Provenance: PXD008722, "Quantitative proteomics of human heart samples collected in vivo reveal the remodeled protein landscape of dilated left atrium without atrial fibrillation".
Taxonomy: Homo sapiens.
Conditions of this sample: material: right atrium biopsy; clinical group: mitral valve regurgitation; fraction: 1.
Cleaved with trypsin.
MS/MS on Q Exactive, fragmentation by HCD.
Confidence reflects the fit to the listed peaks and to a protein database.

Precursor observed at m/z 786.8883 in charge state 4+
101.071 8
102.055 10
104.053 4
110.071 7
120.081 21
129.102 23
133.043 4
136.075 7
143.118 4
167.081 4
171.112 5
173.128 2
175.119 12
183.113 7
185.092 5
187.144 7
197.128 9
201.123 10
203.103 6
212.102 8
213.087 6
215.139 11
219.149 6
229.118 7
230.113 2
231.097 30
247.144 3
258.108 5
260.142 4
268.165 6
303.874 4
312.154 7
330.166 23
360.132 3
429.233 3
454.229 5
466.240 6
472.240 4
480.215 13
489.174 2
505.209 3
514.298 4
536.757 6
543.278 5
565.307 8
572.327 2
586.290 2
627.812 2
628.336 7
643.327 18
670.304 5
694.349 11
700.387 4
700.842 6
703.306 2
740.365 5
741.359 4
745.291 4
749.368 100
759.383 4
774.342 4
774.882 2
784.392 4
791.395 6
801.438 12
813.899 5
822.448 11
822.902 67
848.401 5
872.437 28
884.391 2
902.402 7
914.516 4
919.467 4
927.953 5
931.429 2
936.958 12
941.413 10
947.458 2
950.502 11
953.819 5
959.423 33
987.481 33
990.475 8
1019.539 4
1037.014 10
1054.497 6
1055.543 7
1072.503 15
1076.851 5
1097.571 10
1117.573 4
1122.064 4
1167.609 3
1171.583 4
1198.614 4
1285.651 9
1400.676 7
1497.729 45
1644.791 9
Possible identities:
1) LTAGEAC(+57.02)AQGLVTEVFPDSTFQKEVW(+3.99)TR 90%
Mods: carbamidomethylation on C7 and oxidation to kynurenine on W26
Molecular formula: C138H214N36O46S
Calculated monoisotopic mass: 3143.5234 Da
Error: +0.2 ppm
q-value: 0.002
Source protein: Enoyl-CoA delta isomerase 2 (ECI2, O75521)
Order not fixed by the main ion series: L1-T2, A3-E5, W26-T27
Annotation:
101.071: imm(Q)
102.055: imm(E)
120.081: imm(F)
133.043: imm(C(cam))
143.118: int(GL-CO)
171.112: int(GL)
173.128: int(VT-CO)
175.119: y1
183.113: int(VT-H2O)
185.092: int(PD-CO)
187.144: a2
197.128: b2-H2O
201.123: int(VT)
203.103: int(TE-CO)
212.102: int(TAG-H2O)
213.087: int(PD)
215.139: b2
219.149: int(VF-CO)
229.118: int(EV)
230.113: int(TAG)
231.097: int(TE)
247.144: int(VF)
258.108: int(AGE)
268.165: b3-H2O
312.154: int(VTE-H2O)
330.166: int(VTE)
360.132: int(C(+57.02)AQ)
429.233: int(VTEV)
454.229: b5-H2O
466.240: y3
472.240: b5
543.278: b6
565.307: y4
643.327: y10 2+
694.349: y5
700.842: y11 2+
703.306: b7
740.365: y12-H2O 2+
749.368: y12 2+
774.342: b8
813.899: y13-H2O 2+
822.448: y6
822.902: y13 2+
872.437: y14 2+
884.391: b9-H2O
902.402: b9
927.953: y15-H2O 2+
931.429: a10
936.958: y15 2+
941.413: b10-H2O
950.502: y7
959.423: b10
987.481: y16 2+
1037.014: y17 2+
1054.497: b11-H2O
1072.503: b11
1097.571: y8
1122.064: y19 2+
1171.583: b12
1198.614: y9
1285.651: y10
1400.676: y11
1497.729: y12
1644.791: y13